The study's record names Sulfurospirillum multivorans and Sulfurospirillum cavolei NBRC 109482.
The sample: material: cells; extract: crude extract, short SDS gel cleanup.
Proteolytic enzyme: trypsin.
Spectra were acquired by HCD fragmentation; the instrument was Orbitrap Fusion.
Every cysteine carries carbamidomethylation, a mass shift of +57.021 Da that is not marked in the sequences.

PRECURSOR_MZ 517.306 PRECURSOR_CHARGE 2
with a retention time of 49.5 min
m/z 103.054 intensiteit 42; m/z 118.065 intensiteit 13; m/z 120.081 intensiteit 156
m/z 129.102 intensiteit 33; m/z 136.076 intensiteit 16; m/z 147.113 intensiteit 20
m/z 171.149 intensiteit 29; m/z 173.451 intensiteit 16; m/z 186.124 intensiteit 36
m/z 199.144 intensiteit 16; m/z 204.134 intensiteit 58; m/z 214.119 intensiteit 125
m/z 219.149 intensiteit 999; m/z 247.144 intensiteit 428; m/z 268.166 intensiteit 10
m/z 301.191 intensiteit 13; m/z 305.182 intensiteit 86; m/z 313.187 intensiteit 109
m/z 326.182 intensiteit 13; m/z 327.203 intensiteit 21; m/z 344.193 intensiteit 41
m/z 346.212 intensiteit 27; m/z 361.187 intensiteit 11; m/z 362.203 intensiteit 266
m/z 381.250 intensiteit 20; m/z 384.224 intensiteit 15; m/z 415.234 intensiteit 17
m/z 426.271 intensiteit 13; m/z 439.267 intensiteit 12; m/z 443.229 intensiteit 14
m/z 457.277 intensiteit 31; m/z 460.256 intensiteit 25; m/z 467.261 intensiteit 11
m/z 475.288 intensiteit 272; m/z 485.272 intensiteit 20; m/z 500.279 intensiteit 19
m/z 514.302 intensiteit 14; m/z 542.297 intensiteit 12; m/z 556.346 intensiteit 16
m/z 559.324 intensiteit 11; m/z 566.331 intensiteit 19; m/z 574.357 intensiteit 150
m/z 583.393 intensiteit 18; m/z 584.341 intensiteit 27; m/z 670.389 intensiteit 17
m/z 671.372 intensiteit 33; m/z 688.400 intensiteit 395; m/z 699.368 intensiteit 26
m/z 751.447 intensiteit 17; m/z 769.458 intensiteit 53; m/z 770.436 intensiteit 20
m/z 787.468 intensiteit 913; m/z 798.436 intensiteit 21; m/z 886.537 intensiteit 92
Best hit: FVVNVLGTGK (confidence 99%)
Modified residues: none | Chemical formula: C48H80N12O13 | Calculated mass: 1032.5968 Da | Explained intensity: 92% | Backbone bonds with an ion: 9 of 9 | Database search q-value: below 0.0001 | Order not shown by the fragments: none
Annotated peaks:
mz,ion
147.113,y(1) +K
204.134,y(2) +G
305.182,y(3) +T
362.203,y(4) +G
475.288,y(5) +L
574.357,y(6) +V
688.400,y(7) +N
787.468,y(8) +V
886.537,y(9) +V
247.144,b(2) +FV
346.212,b(3) +V
460.256,b(4) +N
559.324,b(5) +V
129.102,y(1)-H2O
186.124,y(2)-H2O
344.193,y(4)-H2O
457.277,y(5)-H2O
556.346,y(6)-H2O
670.389,y(7)-H2O
671.372,y(7)-NH3
769.458,y(8)-H2O
770.436,y(8)-NH3
443.229,b(4)-NH3
542.297,b(5)-NH3
219.149,a(2)
171.149,VV-CO internal
199.144,VV internal
214.119,VN internal
313.187,VVN internal
327.203,NVL internal
384.224,NVLG internal
426.271,VNVL internal
120.081,imm(F)